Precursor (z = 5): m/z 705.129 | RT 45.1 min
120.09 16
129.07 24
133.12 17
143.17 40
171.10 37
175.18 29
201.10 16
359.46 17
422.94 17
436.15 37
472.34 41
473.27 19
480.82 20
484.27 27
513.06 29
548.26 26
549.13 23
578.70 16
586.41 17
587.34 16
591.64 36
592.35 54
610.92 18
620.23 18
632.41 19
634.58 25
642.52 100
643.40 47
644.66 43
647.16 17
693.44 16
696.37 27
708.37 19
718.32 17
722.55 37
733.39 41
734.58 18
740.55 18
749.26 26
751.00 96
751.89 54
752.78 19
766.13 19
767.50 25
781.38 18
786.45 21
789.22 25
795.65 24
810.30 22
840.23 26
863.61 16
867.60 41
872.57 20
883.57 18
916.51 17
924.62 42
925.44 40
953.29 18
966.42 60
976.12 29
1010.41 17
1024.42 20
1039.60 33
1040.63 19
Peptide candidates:
* GLTEGLHGFHVHEFGDN[+0.9840]TAGC[+57.0215]TSAGPHFNPLSR isolated at M+1 [very likely]
Modified residues: deamidation on N17 and carbamidomethylation on C21
Elemental formula: C153H222N46O49S
Calculated mass: 3519.6014 Da
Interpreted peaks:
175.18 y1
472.34 y4
586.41 y5
733.39 y6
484.27 y8++
1024.42 y9
513.06 y9++
548.26 y10++
642.52 y12++
722.55 y13++
751.00 y14++
171.10 b2
708.37 b7
781.38 b14++
867.60 b16++
1039.60 b20++
966.42 b18-H2O++
143.17 a2
120.09 immonium F
734.58 y6 isotope

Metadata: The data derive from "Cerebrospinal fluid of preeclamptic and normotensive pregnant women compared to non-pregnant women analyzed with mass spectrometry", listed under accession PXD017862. organism=Homo sapiens. The study asks whether pregnancy-related proteins in cerebrospinal fluid are associated with preeclampsia. CSF collected at spinal anesthesia from preeclamptic women, normotensive pregnant women and non-pregnant women was compared by label-free proteomics. Recorded for this sample: material: cerebrospinal fluid. Peptides were produced with trypsin as the protease. Fragment spectra were generated by HCD and measured on Orbitrap Fusion Lumos. Expect fragment mass errors of up to 0.5 m/z.